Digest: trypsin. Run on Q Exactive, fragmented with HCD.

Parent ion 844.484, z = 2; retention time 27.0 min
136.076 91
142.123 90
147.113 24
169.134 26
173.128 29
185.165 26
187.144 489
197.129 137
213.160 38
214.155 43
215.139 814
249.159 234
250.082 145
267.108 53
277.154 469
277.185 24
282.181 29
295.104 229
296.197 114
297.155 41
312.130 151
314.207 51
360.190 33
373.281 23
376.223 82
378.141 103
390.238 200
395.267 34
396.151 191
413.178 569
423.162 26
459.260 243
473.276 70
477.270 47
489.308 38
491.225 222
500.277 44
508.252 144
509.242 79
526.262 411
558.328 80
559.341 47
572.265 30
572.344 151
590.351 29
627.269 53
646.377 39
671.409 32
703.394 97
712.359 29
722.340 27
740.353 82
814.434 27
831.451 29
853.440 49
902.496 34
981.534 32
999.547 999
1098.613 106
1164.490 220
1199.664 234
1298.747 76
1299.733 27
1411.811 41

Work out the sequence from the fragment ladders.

The precursor ion (m/z 844.484, charge 2+) has a neutral mass of 1686.953 Da.

y series, C-terminal residue first, counted from water plus a proton (19.018):
y1 147.113: +128.095 = K
y3 373.281: +226.168 = perhaps L/I + L/I
y(n) 559.341: +186.060 = tentatively W, or A + D, or E + G, order unknown
y(n) 646.377: +87.036 = S
y(n) 703.394: +57.017 = G
y(n) 831.451: +128.057 = Q
y(n) 902.496: +71.045 = A
y(n) 999.547: +97.051 = P
y(n) 1098.613: +99.066 = V
y(n) 1199.664: +101.051 = T
y(n) 1411.811: +212.147 = tentatively L/I + V, order unknown
Last y ion to whole peptide (MH+): 276.15 = tentatively L/I + Y, order unknown

Beginning at a proton (1.007), read the b ions from the N-terminus:
b2 277.154: +276.147 = tentatively L/I + Y, order unknown
b3 390.238: +113.084 = L/I
b4 489.308: +99.070 = V
b5 590.351: +101.043 = T

These singly charged ions give only part of the sequence: {276.147}LVTVPAQGS{186.060}{226.168}K. Leu and Ile weigh the same, so both are written L.

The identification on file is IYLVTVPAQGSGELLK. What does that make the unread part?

Gap 276.147 -> IY (276.147)
Gap 186.060 -> GE (186.064)
Gap 226.168 -> LL (226.168)
Total: 1686.956 Da calculated, 1686.953 Da from the precursor.

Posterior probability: 99%
Peak annotations:
m/z 136.08: Y immonium
m/z 147.11: y1+
m/z 249.16: a2+
m/z 277.15: b2+
m/z 296.20: int(LVT-H2O)
m/z 297.16: int(PAQ)
m/z 314.21: int(LVT)
m/z 373.28: y3+
m/z 376.22: int(YLV)
m/z 390.24: b3+
m/z 477.27: int(YLVT)
m/z 489.31: b4+
m/z 500.28: y10++
m/z 559.34: y5+
m/z 572.34: b5-H2O+
m/z 590.35: b5+
m/z 646.38: y6+
m/z 671.41: b6-H2O+
m/z 703.39: y7+
m/z 814.43: y8-NH3+
m/z 831.45: y8+
m/z 902.50: y9+
m/z 981.53: y10-H2O+
m/z 999.55: y10+
m/z 1098.61: y11+
m/z 1199.66: y12+
m/z 1411.81: y14+